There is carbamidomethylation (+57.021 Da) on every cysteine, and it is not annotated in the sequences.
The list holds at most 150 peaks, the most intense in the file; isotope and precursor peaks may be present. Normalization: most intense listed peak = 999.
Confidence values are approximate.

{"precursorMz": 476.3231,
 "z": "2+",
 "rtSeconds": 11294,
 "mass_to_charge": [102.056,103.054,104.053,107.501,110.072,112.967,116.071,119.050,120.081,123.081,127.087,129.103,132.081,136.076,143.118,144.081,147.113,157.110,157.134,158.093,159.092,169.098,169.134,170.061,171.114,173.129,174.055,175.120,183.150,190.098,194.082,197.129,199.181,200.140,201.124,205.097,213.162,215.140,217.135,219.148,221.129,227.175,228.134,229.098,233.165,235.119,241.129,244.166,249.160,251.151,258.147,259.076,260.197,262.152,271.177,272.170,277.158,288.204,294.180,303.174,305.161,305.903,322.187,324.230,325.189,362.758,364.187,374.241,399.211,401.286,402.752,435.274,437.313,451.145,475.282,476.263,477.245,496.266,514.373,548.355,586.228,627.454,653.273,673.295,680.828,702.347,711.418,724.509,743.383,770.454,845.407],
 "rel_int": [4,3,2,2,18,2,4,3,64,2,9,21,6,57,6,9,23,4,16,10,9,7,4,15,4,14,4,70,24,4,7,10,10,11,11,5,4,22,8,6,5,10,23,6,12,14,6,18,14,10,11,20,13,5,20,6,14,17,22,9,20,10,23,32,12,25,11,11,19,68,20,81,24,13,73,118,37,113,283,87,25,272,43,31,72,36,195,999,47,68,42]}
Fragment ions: 175.12 -> y1 +R; 288.20 -> y2 +I; 401.29 -> y3 +L; 514.37 -> y4 +I; 627.45 -> y5 +L; 724.51 -> y6 +P; 362.76 -> y6²⁺; 228.13 -> b2 +LN; 325.19 -> b3 +P; 157.11 -> y1-H2O; 158.09 -> y1-NH3; 271.18 -> y2-NH3; 200.14 -> a2; 199.18 -> internal LI-CO; 227.18 -> internal LI; 324.23 -> internal PLI; 437.31 -> internal PLIL
Ranked matches:
#1 LNPLILIR (secure)
Mods: none
Elemental formula: C45H82N12O10
Precursor mass error: +4.2 ppm
Explained intensity: 51%
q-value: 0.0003
Protein match: Putative transmembrane protein (BN1205_046130, V5BBP7)
Residues: 1006-1013
Neutral mass: 950.632 Da
Stretches of unproven order: L1-N2

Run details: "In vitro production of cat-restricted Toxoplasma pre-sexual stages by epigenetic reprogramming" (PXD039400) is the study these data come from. Organisms in this study: Homo sapiens and Toxoplasma gondii RH. The sample: strain: RH AP2XII-1 mAID / AP2XI-2 mAID; material: infected human foreskin fibroblast cells; genotype: AP2XII-1 and AP2XI-2 conditional double knockdown (auxin-inducible degron); treatment: indole-3-acetic acid (AP2 depletion); time: 48 h; medium: DMEM with 10% fetal bovine serum. For digestion, trypsin was used. The instrument was Q Exactive HF.